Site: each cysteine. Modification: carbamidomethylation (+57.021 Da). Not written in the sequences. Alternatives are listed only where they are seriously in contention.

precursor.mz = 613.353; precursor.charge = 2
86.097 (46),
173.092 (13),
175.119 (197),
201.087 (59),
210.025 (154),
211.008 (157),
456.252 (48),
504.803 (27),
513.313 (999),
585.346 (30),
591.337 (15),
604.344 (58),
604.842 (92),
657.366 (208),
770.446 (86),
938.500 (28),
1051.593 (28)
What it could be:
1) AEVRLPNGTIR (99%)
Mods: none; Formula: C52H92N18O16; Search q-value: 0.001; Protein: Large ribosomal subunit protein bL9 (rplI, Q88DF1); Taxon: Pseudomonas putida; Order not shown by the fragments: A1-E2, V3-R4, P6-T9
Matched peaks: 86.097 [imm(L/I)]; 173.092 [a2]; 175.119 [y1]; 201.087 [b2]; 456.252 [b4]; 504.803 [y9-NH3^2+]; 513.313 [y9^2+]; 604.344 [parent-H2O^2+]; 604.842 [parent-NH3^2+]; 657.366 [y6]; 770.446 [y7]; 938.500 [b9]; 1051.593 [b10]

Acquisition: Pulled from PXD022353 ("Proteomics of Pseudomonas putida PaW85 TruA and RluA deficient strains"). The material is from Pseudomonas putida KT2440. Conditions of this sample: strain: PaW85 (KT2440 isogenic); material: whole cells; genotype: truA deletion; medium: M9 glucose + casamino acids; time: mid-log phase. Peptides were produced with trypsin as the protease. Note that the instrument was LTQ Orbitrap XL.